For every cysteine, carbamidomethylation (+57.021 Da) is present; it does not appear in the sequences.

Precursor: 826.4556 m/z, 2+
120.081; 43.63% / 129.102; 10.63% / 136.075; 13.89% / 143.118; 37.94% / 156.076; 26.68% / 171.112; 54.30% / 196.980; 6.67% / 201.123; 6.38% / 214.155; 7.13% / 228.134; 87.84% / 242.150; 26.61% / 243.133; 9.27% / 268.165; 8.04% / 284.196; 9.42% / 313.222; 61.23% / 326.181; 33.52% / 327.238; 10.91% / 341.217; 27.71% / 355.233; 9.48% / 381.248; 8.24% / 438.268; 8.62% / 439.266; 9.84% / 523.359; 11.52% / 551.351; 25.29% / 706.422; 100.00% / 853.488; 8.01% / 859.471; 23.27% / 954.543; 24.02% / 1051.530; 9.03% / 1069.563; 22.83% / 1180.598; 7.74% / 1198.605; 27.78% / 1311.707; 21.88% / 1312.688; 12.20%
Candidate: VAGLLEDTFPGLLGLH
P(correct): 99%
Modifications: none
Mass error: -0.9 ppm
Bond coverage: 11 of 15
Measured neutral mass: 1650.897 Da
Specificity: one end was not made by the enzyme
Residues the ladder does not order: V1-A2, P10-L12, G14-L15
Fragment annotation:
- y1, 156.076
- y3, 326.181
- y4, 439.266
- y7, 706.422
- y8, 853.488
- y9, 954.543
- y10, 1069.563
- y11, 1198.605
- b2, 171.112
- b3, 228.134
- b4, 341.217
- y11-18, 1180.598
- a2, 143.118
- a4, 313.222
- AGL internal, 242.150
- LE internal, 243.133
- PGL internal, 268.165
- GLL internal, 284.196
- AGLL internal, 355.233
- PGLL internal, 381.248
- PGLLG internal, 438.268
- PGLLGL internal, 551.351
- imm(F), 120.081

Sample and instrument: Cleaved with trypsin. Acquisition instrument: Q Exactive Plus.